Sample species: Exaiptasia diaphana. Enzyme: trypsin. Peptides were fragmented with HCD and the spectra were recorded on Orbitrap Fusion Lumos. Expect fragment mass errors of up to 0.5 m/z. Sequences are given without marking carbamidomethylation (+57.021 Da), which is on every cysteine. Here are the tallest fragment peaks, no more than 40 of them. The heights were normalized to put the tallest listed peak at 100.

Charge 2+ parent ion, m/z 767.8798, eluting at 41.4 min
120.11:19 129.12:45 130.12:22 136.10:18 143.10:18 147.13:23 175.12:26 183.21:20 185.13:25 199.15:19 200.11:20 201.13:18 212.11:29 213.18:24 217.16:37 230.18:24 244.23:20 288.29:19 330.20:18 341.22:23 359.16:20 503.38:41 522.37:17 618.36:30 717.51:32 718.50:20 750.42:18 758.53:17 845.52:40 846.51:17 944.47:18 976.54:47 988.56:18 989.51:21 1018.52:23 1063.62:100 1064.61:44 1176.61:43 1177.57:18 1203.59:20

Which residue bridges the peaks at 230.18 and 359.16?
The difference is 128.98, which corresponds to glutamate (E), residue mass 129.04.

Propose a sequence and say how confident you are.
* AASELSMQVDTLNR (0.99)

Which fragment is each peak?
mz,ion
175.12,y1
503.38,y4
618.36,y5
717.51,y6
845.52,y7
976.54,y8
1063.62,y9
1176.61,y10
143.10,b2
230.18,b3
359.16,b4
212.11,b3-H2O
341.22,b4-H2O
846.51,y7 isotope
1064.61,y9 isotope
1177.57,y10 isotope

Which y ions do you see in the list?
y1, y4, y5, y6, y7, y8, y9 and y10.